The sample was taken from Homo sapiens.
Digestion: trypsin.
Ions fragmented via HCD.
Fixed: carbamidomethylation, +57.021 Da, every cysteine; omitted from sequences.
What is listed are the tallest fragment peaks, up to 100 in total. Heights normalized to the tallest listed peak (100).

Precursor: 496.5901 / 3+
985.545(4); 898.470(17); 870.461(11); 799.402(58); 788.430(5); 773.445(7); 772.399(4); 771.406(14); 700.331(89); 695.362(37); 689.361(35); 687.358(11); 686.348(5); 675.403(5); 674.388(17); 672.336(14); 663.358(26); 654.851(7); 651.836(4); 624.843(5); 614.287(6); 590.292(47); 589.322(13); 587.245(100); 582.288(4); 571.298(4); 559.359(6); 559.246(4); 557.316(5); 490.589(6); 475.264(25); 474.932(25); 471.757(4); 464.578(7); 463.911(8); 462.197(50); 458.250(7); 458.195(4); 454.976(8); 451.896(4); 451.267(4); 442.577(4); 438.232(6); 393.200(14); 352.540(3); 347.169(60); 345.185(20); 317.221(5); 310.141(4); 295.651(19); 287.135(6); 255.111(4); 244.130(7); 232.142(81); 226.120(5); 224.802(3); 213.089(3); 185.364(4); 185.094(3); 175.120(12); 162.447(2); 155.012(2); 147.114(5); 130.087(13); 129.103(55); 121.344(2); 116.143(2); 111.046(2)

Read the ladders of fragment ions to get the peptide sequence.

A neutral mass of 1486.748 Da follows from the precursor at m/z 496.5901 with charge 3+.

y ladder (C-terminus first), start = water + proton (19.018):
y1 175.120: +156.102 = R
y2 232.142: +57.022 = G
y3 347.169: +115.027 = a mass that would fit D
y4 462.197: +115.028 = D
y5 590.292: +128.095 = K
y6 689.361: +99.069 = V
y7 788.430: +99.069 = V
From: last y ion; to: whole peptide (MH+); difference: 699.33 = residues not identified by this step

Start at 1.007 (a proton) and follow the b series from the N-terminus:
b? 587.245: +586.238 = residues not identified by this step
b? 700.331: +113.086 = L/I
b? 799.402: +99.071 = V
b? 898.470: +99.068 = V

That gives (586.238 Da)LVVKD(115.027 Da)GR; these steps do not settle the rest. Each L may be isoleucine.

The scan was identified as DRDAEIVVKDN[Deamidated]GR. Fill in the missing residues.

586.238 = DRDAE (calculated 586.235)
115.027 = N[Deamidated] (calculated 115.027)
Peptide mass: 1486.738 Da (calculated).

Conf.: 0.99
Assignments: 175.120 y1, 232.142 y2, 244.130 int KD, 255.111 b2-NH3, 287.135 y5-NH3^2, 295.651 y5^2, 345.185 y6^2, 347.169 y3, 458.250 y12^3, 462.197 y4, 490.589 parent-H2O^3, 571.298 b10^2, 587.245 b5, 590.292 y5, 672.336 y6-NH3, 689.361 y6, 700.331 b6, 771.406 y7-NH3, 788.430 y7, 799.402 b7, 898.470 b8